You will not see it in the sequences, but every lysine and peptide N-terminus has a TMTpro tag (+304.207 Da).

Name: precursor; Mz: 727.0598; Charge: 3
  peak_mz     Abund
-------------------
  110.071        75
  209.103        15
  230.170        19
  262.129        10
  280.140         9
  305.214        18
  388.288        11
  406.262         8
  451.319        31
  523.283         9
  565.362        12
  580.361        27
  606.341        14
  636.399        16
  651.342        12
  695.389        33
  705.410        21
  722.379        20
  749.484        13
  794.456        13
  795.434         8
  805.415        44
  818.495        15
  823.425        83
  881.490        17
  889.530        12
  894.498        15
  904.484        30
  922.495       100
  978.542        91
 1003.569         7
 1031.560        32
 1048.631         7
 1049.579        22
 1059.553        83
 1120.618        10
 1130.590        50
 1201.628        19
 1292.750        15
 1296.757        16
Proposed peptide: W[Dioxidation]QATVHAAPSVDEK [0.90]
Chemical formula: C84[13C]14H153N21[15N]4O30; Calculated mass: 2178.1566 Da; Precursor error: +0.4 ppm; Explained intensity: 82%; Bonds covered: 13 of 13; Protein's organism: Mus musculus; Measured neutral mass: 2178.158 Da; Residues whose order the peaks leave open: none
Identified fragments: imm. H = 110.071 | int HA = 209.103 | int HAA = 280.140 | cleaved tag = 305.214 | y1 = 451.319 | b1 = 523.283 | y2 = 580.361 | b2 = 651.342 | y3 = 695.389 | b3 = 722.379 | y4 = 794.456 | a4 = 795.434 | b4-H2O = 805.415 | b4 = 823.425 | y5 = 881.490 | a5 = 894.498 | b5-H2O = 904.484 | b5 = 922.495 | y6 = 978.542 | y7-H2O = 1031.560 | y7 = 1049.579 | b6 = 1059.553 | y8 = 1120.618 | b7 = 1130.590 | b8 = 1201.628

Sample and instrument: Sampled organism(s): Mus musculus. The protease used was trypsin. MS used: Orbitrap Fusion Lumos.